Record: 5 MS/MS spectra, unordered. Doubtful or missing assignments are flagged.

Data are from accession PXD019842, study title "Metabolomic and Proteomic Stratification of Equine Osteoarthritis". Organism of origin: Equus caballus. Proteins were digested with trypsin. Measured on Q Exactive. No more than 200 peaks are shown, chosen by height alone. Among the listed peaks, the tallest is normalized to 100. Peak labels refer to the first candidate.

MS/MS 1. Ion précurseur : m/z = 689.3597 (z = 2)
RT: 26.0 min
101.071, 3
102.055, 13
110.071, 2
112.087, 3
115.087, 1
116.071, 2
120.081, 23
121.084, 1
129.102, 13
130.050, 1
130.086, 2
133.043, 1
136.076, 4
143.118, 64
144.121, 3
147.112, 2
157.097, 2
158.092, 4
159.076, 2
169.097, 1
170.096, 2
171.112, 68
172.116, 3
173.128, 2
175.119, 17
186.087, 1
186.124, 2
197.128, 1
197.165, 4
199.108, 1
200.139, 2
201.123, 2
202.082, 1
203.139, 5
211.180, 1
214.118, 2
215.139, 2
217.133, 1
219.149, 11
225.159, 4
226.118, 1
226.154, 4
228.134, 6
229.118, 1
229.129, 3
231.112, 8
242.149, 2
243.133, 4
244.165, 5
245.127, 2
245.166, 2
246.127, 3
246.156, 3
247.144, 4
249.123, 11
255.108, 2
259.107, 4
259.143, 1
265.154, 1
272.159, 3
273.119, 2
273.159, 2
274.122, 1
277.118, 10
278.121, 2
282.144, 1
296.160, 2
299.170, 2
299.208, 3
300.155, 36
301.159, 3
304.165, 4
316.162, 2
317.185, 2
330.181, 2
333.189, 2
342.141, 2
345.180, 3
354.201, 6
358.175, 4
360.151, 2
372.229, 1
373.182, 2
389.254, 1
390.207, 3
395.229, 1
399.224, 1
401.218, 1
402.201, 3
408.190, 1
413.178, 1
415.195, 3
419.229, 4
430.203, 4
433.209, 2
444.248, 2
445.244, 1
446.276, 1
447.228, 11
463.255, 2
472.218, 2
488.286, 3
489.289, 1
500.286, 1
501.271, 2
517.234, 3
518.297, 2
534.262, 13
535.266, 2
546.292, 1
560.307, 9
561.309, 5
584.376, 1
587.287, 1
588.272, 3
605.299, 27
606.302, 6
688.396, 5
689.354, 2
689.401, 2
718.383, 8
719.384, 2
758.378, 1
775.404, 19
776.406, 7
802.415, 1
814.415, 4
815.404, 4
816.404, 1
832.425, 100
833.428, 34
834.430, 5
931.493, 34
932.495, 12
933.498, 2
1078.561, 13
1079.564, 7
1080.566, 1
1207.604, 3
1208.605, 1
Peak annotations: none made
Assignment: no confident match

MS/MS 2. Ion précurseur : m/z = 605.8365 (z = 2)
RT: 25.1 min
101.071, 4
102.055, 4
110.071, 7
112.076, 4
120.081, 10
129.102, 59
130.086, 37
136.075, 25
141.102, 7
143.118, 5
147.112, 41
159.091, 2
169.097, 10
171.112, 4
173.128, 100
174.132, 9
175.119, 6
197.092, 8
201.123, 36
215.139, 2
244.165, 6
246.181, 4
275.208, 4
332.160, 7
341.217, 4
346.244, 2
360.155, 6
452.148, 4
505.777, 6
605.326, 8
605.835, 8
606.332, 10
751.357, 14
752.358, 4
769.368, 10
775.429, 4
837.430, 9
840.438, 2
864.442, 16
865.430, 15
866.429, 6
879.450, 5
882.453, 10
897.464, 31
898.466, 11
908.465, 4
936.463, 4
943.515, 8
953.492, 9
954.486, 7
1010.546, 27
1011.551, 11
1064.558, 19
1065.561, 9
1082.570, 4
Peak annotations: 147.112 is y1, 275.208 is y2, 346.244 is y3, 840.438 is y7, 897.464 is y8, 1010.546 is y9, 505.777 is y9 2+, 201.123 is b2, 865.430 is b8, 936.463 is b9, 1064.558 is b10, 129.102 is y1-H2O, 130.086 is y1-NH3, 879.450 is y8-H2O, 173.128 is a2, 837.430 is a8, 908.465 is a9, 605.835 is parent 2+, 143.118 is internal LG-CO, 171.112 is internal LG, 215.139 is internal TL, 102.055 is imm(E), 174.132 is a2 13C, 606.332 is parent 2+ 13C, 866.429 is b8 13C, 898.466 is y8 13C, 1011.551 is y9 13C, 1065.561 is b10 13C
Assignment: SLLGTLEEAKK + a sodium ion in place of a proton (+21.982 Da) (site open), 90%

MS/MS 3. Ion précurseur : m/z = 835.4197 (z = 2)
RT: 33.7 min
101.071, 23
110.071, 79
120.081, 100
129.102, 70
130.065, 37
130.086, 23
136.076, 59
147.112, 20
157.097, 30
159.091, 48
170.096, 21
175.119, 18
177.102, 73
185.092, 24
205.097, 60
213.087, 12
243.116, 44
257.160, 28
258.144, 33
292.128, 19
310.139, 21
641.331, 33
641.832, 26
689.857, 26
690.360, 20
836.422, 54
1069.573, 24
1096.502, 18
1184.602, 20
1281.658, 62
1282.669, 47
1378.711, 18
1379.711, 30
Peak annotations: 147.112 is y1, 1184.602 is y9, 1281.658 is y10, 641.331 is y10 2+, 1378.711 is y11, 689.857 is y11 2+, 205.097 is b2, 292.128 is b3, 1096.502 is b10, 129.102 is y1-H2O, 130.086 is y1-NH3, 257.160 is y2-H2O, 258.144 is y2-NH3, 177.102 is a2, 157.097 is internal SP-CO, 185.092 is internal SP, 101.071 is imm(Q), 120.081 is imm(F), 159.091 is imm(W), 641.832 is y10 2+ 13C, 690.360 is y11 2+ 13C, 1282.669 is y10 13C, 1379.711 is y11 13C
Assignment: GFSPPDVFVQWLQK and a sodium ion in place of a proton (+21.982 Da), position not fixed by the fragments, 40%; alternatively something else, 60%

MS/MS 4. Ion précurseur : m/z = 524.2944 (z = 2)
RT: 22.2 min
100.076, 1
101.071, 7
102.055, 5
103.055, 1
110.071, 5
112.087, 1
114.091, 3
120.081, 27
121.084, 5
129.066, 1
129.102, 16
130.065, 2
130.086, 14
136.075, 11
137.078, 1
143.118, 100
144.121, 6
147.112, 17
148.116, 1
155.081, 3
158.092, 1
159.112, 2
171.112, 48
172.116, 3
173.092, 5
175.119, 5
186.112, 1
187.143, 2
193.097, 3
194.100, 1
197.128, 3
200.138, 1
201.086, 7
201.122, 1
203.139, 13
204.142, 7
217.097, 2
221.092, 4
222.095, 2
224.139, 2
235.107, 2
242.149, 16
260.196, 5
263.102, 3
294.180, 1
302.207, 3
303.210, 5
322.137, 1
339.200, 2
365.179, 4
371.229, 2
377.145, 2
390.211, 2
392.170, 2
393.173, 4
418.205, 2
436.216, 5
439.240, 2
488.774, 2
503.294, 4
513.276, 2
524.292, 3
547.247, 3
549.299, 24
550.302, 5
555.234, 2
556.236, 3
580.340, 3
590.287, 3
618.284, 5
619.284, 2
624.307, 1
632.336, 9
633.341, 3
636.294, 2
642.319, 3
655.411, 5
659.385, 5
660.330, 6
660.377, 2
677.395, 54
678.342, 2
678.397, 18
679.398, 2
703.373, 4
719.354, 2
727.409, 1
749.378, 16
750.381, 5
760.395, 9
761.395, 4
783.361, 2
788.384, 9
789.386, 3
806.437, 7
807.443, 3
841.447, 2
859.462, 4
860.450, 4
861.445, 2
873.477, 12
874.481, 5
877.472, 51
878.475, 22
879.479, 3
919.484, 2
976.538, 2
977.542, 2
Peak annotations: 147.112 is y1, 260.196 is y2, 655.411 is y6, 806.437 is y7, 877.472 is y8, 439.240 is y8 2+, 976.538 is y9, 488.774 is y9 2+, 171.112 is b2, 242.149 is b3, 393.173 is b4, 547.247 is b6, 660.330 is b7, 788.384 is b8, 129.102 is y1-H2O, 130.086 is y1-NH3, 371.229 is y3-NH3, 859.462 is y8-H2O, 860.450 is y8-NH3, 224.139 is b3-H2O, 642.319 is b7-H2O, 143.118 is a2, 365.179 is a4, 632.336 is a7, 760.395 is a8, 524.292 is parent 2+, 155.081 is internal PG, 322.137 is internal VAE[+21.9819], 377.145 is internal AE[+21.9819]PG, 101.071 is imm(Q), 144.121 is a2 13C, 148.116 is y1 13C, 172.116 is b2 13C, 633.341 is a7 13C, 761.395 is a8 13C, 789.386 is b8 13C, 807.443 is y7 13C, 861.445 is y8-NH3 13C, 878.475 is y8 13C, 879.479 is y8 13C2, 977.542 is y9 13C
Assignment: AVAEPGIQLK with a sodium ion in place of a proton (+21.982 Da); the site is not settled, 90%

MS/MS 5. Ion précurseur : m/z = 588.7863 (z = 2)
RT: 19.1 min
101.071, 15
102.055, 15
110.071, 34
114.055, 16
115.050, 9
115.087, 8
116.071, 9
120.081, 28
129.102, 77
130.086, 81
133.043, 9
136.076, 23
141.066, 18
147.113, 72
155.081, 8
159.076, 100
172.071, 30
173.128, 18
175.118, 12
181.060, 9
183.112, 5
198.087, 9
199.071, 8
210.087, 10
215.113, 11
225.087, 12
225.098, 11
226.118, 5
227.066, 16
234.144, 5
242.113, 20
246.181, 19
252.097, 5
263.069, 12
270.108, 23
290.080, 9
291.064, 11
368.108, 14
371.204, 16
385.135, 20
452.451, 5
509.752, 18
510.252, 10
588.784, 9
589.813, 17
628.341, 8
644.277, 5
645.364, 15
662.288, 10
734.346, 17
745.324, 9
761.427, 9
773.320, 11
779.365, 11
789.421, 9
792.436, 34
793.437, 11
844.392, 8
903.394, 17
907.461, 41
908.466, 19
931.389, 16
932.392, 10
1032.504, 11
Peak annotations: 147.113 is y1, 246.181 is y2, 645.364 is y5, 792.436 is y6, 907.461 is y7, 270.108 is b2, 385.135 is b3, 931.389 is b7, 129.102 is y1-H2O, 130.086 is y1-NH3, 628.341 is y5-NH3, 509.752 is y8-NH3 2+, 252.097 is b2-H2O, 368.108 is b3-NH3, 114.055 is a1, 242.113 is a2, 903.394 is a7, 588.784 is parent 2+, 101.071 is imm(Q), 102.055 is imm(E), 120.081 is imm(F), 510.252 is y8-NH3 2+ 13C, 793.437 is y6 13C, 908.466 is y7 13C, 932.392 is b7 13C
Assignment: [+26.0157]-DQDFNREVK, 85%; alternatively something else, 15%
Cleavages seen: 5 of 8; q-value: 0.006